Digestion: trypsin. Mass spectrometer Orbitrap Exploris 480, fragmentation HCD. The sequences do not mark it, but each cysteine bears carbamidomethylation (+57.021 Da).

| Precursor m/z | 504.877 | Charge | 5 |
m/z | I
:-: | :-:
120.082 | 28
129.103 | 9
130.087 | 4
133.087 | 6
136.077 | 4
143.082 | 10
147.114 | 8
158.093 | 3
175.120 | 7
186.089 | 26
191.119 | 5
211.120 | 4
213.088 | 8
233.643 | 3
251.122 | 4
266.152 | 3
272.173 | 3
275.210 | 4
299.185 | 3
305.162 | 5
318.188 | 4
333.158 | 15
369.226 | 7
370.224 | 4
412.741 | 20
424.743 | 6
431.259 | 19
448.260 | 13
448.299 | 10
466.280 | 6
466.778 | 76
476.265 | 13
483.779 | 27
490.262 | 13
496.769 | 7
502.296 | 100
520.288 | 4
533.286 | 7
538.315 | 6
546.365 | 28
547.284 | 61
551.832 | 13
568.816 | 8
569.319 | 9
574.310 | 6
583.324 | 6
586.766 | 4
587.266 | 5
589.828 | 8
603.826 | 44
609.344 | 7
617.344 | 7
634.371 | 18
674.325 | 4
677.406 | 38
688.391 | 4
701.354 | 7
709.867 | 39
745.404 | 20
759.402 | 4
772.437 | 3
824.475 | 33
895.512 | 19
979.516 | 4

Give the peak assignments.
175.12 -> y1 +R | 272.17 -> y2 +P | 369.23 -> y3 +P | 466.28 -> y4 +P | 233.64 -> y4^2 | 634.37 -> y6 +PA | 431.26 -> y8^2 +AR | 466.78 -> y9^2 +A | 502.30 -> y10^2 +A | 551.83 -> y11^2 +V | 609.34 -> y12^2 +D | 617.34 -> b5 | 745.40 -> b6 +Q | 979.52 -> b8 +PH | 490.26 -> b8^2 | 547.28 -> b9^2 +N | 603.83 -> b10^2 +L | 709.87 -> b12^2 +PD | 759.40 -> b13^2 +V | 158.09 -> y1-NH3 | 520.29 -> y5-NH3 | 701.35 -> b12-NH3^2 | 191.12 -> a2 | 143.08 -> internal AA | 213.09 -> internal PD | 266.15 -> internal PAP | 299.19 -> internal AAR | 370.22 -> internal AAAR | 674.33 -> internal PHNLPD | 120.08 -> immonium F

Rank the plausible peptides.
AFRLEQPHNLPDVAAARPAPPPR
Reliability: 0.99
Alternative assignments: none

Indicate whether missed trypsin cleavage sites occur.
1, located after R3.

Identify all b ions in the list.
b5, b6, b8, b9, b10, b12 and b13.

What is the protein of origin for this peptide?
Rho GTPase-activating protein 190 isoform X1 (LOC113498072, A0A7E5VZJ4), residues 977 to 999.